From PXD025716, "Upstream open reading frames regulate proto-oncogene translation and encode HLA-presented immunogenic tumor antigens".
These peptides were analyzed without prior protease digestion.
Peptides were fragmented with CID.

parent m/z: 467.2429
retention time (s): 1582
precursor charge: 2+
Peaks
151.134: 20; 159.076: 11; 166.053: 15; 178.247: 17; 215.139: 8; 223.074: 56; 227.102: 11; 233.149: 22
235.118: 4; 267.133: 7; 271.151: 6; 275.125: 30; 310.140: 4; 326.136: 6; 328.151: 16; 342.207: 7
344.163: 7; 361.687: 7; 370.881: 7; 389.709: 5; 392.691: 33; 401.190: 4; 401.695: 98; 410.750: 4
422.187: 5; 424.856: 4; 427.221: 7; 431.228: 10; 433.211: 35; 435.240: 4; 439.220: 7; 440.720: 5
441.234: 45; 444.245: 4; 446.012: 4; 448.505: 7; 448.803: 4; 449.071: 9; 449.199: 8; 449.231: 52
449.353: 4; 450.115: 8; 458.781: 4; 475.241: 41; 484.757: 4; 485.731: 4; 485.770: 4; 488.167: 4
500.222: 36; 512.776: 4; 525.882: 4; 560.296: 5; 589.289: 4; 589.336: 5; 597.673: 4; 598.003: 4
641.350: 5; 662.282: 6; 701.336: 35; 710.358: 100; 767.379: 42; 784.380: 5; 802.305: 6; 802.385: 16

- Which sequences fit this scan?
  1. HHSLPETL: strong

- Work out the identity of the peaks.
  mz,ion
215.139,y2-H2O
233.149,y2
275.125,b2
310.140,PET-H2O internal
328.151,PET internal
389.709,y7-H2O^2+
392.691,b7-H2O^2+
401.695,b7^2+
427.221,SLPE internal
441.234,y4-H2O
475.241,b4
641.350,y6-H2O
701.336,b6
784.380,b7-H2O
802.385,b7
Looks chimeric with: NRDNPLGM[Oxidation]/2 at m/z 466.72, with y1 166.053, y2 223.074, b2 271.151, y4 433.211, b4 500.222, y6 662.282, b6 710.358, b7 767.379